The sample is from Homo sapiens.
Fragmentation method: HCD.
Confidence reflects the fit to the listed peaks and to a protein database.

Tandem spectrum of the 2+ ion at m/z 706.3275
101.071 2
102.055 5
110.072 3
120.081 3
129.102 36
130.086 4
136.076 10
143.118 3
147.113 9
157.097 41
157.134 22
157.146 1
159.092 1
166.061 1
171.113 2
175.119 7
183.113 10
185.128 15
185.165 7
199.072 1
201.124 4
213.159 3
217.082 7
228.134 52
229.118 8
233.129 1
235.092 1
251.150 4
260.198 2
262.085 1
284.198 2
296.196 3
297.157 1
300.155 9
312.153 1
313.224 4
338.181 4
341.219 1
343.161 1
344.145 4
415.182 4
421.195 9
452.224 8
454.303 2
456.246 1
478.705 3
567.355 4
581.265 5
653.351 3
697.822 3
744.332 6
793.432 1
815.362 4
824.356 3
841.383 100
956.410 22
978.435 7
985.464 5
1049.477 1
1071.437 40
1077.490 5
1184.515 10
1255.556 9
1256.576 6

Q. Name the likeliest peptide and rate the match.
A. GVALDDPYENYR (prob. 0.99)

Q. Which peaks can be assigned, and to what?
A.
| m/z | ion |
|---|---|
| 175.119 | y1 |
| 338.181 | y2 |
| 452.224 | y3 |
| 581.265 | y4 |
| 744.332 | y5 |
| 841.383 | y6 |
| 421.195 | y6^2 |
| 956.410 | y7 |
| 478.705 | y7^2 |
| 1071.437 | y8 |
| 1184.515 | y9 |
| 1255.556 | y10 |
| 157.097 | b2 |
| 228.134 | b3 |
| 341.219 | b4 |
| 456.246 | b5 |
| 824.356 | y6-17 |
| 129.102 | a2 |
| 313.224 | a4 |
| 143.118 | int(VA-28) |
| 157.134 | int(AL-28) |
| 171.113 | int(VA) |
| 185.128 | int(AL) |
| 201.124 | int(LD-28) |
| 229.118 | int(LD) |
| 284.198 | int(VAL) |
| 300.155 | int(ALD) |
| 344.145 | int(LDD) |
| 415.182 | int(ALDD) |
| 102.055 | imm E |
| 136.076 | imm Y |

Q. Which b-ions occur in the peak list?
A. b2, b3, b4 and b5.

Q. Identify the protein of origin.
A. Calcium homeostasis endoplasmic reticulum protein (CHERP, Q8IWX8), residues 887 to 898.

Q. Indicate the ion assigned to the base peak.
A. The identity of the m/z 841.383 peak is y6: the last 6 residues (PYENYR), charge 1+.